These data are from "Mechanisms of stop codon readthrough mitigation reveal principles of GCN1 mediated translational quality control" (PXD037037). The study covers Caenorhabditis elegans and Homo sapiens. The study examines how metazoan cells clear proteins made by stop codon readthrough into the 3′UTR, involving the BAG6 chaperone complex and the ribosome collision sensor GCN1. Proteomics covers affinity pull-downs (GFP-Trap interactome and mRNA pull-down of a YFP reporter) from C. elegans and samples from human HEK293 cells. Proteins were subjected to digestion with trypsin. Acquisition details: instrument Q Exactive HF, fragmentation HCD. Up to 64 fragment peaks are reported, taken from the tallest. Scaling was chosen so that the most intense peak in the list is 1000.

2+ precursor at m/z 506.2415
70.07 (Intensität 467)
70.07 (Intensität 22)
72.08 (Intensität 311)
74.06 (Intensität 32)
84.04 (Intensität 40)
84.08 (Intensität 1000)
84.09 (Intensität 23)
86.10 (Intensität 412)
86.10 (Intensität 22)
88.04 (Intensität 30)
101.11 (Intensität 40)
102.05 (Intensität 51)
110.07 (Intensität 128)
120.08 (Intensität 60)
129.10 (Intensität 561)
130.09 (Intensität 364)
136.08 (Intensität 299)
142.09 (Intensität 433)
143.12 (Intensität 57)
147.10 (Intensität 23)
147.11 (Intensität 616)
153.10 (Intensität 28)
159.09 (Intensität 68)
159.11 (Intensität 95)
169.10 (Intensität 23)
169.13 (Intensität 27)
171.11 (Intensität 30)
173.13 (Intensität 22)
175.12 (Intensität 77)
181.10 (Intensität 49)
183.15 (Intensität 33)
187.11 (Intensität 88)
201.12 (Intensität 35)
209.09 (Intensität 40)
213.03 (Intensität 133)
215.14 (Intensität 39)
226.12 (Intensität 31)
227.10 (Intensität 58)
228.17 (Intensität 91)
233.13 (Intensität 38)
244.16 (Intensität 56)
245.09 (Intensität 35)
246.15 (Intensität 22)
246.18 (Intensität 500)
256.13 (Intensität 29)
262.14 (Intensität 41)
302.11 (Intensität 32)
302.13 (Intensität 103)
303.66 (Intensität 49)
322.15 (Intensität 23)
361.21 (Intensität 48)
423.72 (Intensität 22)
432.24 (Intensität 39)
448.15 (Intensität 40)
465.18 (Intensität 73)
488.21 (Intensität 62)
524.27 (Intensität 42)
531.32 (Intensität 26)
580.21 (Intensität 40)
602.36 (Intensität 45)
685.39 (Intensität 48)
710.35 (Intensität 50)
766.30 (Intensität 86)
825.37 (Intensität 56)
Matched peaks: y1 +K = 147.11, y2 +V = 246.18, y3 +D = 361.21, y4 +Y = 524.27, y5 +W = 710.35, y6 +D = 825.37, b2 +K(+58.01)D = 302.13, b3 +W = 488.21, b5 +YD = 766.30, y1-H2O = 129.10, y1-NH3 = 130.09, y2-H2O = 228.17, a1 = 159.11, DWY internal = 465.18, DWYD internal = 580.21, imm(V) = 72.08, imm(K-NH3) = 84.08, imm(D) = 88.04, imm(K) = 101.11, imm(Y) = 136.08, imm(W) = 159.09
Suggested sequence: K(+58.01)DWYDVK (75%)
Observed mass: 1010.468 Da